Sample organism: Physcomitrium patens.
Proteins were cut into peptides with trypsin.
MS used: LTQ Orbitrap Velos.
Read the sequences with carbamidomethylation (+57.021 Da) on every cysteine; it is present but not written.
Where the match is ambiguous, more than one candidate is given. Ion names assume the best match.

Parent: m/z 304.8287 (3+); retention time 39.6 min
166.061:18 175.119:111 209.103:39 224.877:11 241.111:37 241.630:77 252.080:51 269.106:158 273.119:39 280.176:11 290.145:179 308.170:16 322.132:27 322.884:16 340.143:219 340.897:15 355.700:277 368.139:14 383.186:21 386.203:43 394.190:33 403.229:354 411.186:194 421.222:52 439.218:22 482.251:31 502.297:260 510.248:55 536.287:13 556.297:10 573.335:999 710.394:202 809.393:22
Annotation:
  175.119 y1
  209.103 internal-HA
  241.111 internal-MH-28
  269.106 internal-MH
  273.119 y2-17
  290.145 y2
  308.170 internal-HAV
  322.132 b3-18
  340.143 b3
  355.700 y6(2+)
  386.203 y3-17
  403.229 y3
  421.222 y7(2+)
  482.251 a5
  502.297 y4
  510.248 b5
  573.335 y5
  710.394 y6
Proposed peptide: AMHAVLDR, 99%
Mods: none
Matched intensity: 85%
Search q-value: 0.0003
Source protein: Ribulose bisphosphate carboxylase large chain (rbcL, P34915)
Taxon: Physcomitrium patens
Stretches of unproven order: none